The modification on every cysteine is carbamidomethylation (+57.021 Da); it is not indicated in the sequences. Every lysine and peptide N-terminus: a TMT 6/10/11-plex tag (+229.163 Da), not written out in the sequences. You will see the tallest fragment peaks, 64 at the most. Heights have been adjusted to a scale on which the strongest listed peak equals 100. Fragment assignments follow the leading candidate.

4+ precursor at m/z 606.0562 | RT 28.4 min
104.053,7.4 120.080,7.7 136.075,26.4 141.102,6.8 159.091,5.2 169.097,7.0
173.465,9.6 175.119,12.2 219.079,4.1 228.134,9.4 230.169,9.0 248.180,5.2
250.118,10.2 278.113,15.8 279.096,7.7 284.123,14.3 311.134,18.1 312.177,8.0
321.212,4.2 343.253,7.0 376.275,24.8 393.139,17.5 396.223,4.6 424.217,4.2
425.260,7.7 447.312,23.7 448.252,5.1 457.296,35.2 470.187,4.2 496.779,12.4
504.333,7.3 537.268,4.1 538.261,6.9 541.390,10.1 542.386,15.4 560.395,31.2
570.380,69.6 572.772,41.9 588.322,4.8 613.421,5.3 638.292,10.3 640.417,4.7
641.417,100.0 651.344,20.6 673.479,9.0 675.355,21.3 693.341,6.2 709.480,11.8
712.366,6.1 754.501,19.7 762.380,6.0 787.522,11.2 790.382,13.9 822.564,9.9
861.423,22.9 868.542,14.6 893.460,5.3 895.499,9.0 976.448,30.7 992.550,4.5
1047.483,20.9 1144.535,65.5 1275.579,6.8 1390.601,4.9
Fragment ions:
ion	m/z
y1	175.119
y2	312.177
y3	425.260
y4	588.322
y5	675.355
y6	790.382
y7	861.423
y8	976.448
y9	1047.483
y10	1144.535
y10^2	572.772
y11	1275.579
y11^2	638.292
y12	1390.601
b1	343.253
b2	457.296
b3	570.380
b4	641.417
b5	754.501
b6	868.542
a3	542.386
a4	613.421
int(PA-CO)	141.102
int(PA)	169.097
int(NL)	228.134
int(NY-CO)	250.118
int(NY)	278.113
int(YD)	279.096
int(PAD)	284.123
int(NYD)	393.139
int(PADAD)	470.187
M immonium	104.053
Y immonium	136.075
tag ion	230.169
Candidate: INLAINYDMPADADSYLHR
ID confidence: 0.99
Not ruled out: nothing close
Chemical formula: C104[13C]4H166N27[15N]O33S | Monoisotopic mass: 2420.1997 Da | Mass error: -1.7 ppm | Matched intensity: 70% | Bond coverage: 18 of 18 | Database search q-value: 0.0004 | Protein: ATP-dependent RNA helicase SUB2 (CTHT_0012740, G0S189) | Protein positions: 363-381 | Organism: Chaetomium thermophilum | Precursor neutral mass: 2420.196 Da

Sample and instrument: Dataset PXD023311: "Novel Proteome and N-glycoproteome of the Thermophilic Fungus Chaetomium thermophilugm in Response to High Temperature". The sample is from Thermochaetoides thermophila. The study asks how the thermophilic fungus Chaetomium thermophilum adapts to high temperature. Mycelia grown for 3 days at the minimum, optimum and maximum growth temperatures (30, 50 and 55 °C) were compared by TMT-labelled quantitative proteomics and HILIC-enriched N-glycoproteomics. Sample details: strain: CGMCC 3.17990; material: mycelium; medium: CCM medium; time: 3 days growth; temperature: 30, 50 and 55 °C mixed in one TMT set; fraction: 2. Digestion of the proteins employed trypsin. MS/MS on Q Exactive Plus, fragmentation by HCD.